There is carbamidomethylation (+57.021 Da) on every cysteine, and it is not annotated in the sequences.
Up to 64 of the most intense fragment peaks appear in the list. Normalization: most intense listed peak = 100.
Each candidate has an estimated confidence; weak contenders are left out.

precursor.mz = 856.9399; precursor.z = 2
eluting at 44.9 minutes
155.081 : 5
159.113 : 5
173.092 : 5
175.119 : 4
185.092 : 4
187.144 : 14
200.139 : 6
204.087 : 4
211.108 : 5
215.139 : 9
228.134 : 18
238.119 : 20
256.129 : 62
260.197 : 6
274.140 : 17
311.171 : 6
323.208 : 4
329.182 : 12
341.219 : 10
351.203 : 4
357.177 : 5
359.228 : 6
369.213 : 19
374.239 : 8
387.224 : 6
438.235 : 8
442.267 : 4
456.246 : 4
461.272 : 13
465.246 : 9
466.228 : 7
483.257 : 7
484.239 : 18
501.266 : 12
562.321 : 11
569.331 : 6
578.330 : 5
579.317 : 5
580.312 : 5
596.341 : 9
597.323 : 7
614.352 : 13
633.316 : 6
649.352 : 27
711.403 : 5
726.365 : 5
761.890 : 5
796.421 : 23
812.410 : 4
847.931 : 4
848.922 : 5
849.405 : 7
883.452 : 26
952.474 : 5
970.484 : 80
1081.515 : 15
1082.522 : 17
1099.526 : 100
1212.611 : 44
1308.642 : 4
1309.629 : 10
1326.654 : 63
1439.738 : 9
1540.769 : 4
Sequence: ATTLNLESSFSTSNIK [99%]
Mods: none; Molecular formula: C73H121N19O28; Precursor error: +1.4 ppm; Share of listed intensity explained: 86%; Bond coverage: 13 of 15; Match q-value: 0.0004; Measured neutral mass: 1711.865 Da; Order not fixed by the main ion series: A1-T2, I15-K16
Peaks accounted for:
1099.526 y10
970.484 y9
1326.654 y12
256.129 b3-H2O
1212.611 y11
649.352 y6
883.452 y8
796.421 y7
369.213 b4-H2O
228.134 LN internal
484.239 b5-NH3
274.140 b3
1082.522 y10-H2O isotope
1081.515 y10-H2O
187.144 TL-CO internal
461.272 y4
614.352 b6
329.182 TLN internal
501.266 b5
562.321 y5
341.219 LNL internal
1309.629 y12-NH3
596.341 b6-H2O
215.139 TL internal
1439.738 y13
374.239 y3
597.323 b6-NH3
483.257 b5-H2O
311.171 TLN-H2O internal
359.228 a4
387.224 b4
260.197 y2
200.139 LN-CO internal
173.092 b2
726.365 b7-NH3
357.177 NLE internal
155.081 b2-H2O
952.474 y9-H2O
761.890 y14-H2O^2+
847.931 prec-H2O^2+
442.267 TLNL internal
1308.642 y12-H2O
812.410 b8-H2O

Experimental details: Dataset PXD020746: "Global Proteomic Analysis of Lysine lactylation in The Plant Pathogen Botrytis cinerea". The sample: organism: Botrytis cinerea; strain: B05.10; material: mycelium; genotype: wild type; medium: YEPD; extract: anti-lactyllysine enriched tryptic peptides. The sample was digested using trypsin. Fragmentation was carried out by HCD, with Q Exactive HF as the instrument.